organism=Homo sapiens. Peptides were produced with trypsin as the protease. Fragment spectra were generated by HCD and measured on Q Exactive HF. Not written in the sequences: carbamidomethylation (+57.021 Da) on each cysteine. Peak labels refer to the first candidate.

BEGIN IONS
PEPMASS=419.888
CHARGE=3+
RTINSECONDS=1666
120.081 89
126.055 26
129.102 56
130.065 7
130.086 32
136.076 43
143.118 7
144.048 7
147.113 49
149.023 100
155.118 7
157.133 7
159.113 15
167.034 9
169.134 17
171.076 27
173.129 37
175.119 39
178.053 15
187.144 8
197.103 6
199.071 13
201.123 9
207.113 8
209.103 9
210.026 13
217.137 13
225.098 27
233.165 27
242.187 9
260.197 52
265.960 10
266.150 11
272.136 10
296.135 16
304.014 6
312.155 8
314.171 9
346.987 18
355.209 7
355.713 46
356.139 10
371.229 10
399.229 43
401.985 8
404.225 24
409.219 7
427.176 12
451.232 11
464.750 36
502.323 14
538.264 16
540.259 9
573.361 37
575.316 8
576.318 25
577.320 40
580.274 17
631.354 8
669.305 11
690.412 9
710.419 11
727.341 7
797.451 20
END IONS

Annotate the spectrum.
  147.113 y1
  260.197 y2
  502.323 y4
  573.361 y5
  710.419 y6
  355.713 y6^2
  797.451 y7
  399.229 y7^2
  464.750 y8^2
  129.102 y1-18
  130.086 y1-17
  242.187 y2-18
  371.229 y3-18
  199.071 b2-18
  312.155 b3-18
  296.135 internal-SHA
  314.171 internal-AIE
  356.139 internal-MSH
  409.219 internal-SHAI
  427.176 internal-MSHA
  451.232 internal-HAIE

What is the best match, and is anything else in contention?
{"ESLMSHAIELK": "99%"}